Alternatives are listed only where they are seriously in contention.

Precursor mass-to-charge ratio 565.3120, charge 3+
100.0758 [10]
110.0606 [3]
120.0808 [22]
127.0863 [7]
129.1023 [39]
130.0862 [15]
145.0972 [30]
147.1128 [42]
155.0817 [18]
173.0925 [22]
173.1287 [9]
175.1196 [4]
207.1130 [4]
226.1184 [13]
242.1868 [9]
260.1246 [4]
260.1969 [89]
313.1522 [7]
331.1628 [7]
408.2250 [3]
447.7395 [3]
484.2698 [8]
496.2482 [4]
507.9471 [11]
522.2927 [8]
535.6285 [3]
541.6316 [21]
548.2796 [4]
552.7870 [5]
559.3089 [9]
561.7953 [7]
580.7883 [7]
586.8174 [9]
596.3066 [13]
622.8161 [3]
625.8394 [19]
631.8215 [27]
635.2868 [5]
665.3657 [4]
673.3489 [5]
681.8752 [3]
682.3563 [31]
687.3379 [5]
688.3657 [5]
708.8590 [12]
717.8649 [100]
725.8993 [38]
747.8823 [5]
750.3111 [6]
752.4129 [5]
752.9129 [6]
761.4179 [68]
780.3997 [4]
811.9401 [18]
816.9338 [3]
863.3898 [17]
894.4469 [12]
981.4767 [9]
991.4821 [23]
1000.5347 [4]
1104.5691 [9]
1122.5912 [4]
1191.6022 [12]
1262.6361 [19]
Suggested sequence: ATASLKIDRTDFDIK
Est. probability: 99%
Modified residues: none
Elemental formula: C74H124N20O25
Theoretical neutral mass: 1692.9046 Da
Intensity explained: 73%
Cleavages seen: 10 of 14
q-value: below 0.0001
Protein: YceI family protein (Celly_0543, F0RA49)
Location: 145-159
Taxon: Cellulophaga lytica
Neutral mass: 1692.914 Da
Residues whose order the peaks leave open: I7-D8, R9-D11, F12-D13
Annotated peaks:
120.0808	imm. F
129.1023	y1-H2O
130.0862	y1-NH3
145.0972	a2
147.1128	y1
155.0817	b2-H2O
173.0925	b2
226.1184	b3-H2O
242.1868	y2-H2O
260.1246	internal-TAS
260.1969	y2
313.1522	b4-H2O
331.1628	b4
447.7395	y7++
484.2698	y12+++
496.2482	y8-H2O++
507.9471	y13+++
522.2927	y4
541.6316	y14+++
552.7870	y9-H2O++
559.3089	precursor-H2O+++
561.7953	y9++
586.8174	b11++
625.8394	y10++
708.8590	b13-H2O++
717.8649	b13++
725.8993	y12++
752.4129	y13-H2O++
752.9129	y13-H2O++ isotope
761.4179	y13++
811.9401	y14++
991.4821	y8-H2O
1104.5691	y9-H2O

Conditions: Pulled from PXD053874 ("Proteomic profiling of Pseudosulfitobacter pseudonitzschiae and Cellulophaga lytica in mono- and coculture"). The study's record names Cellulophaga lytica and Pseudosulfitobacter pseudonitzschiae. Experimental condition: material: cells from agar colonies; medium: RMAR agar (1.2% agar). The digestion used trypsin. Instrument and fragmentation method: Orbitrap Exploris 480, HCD.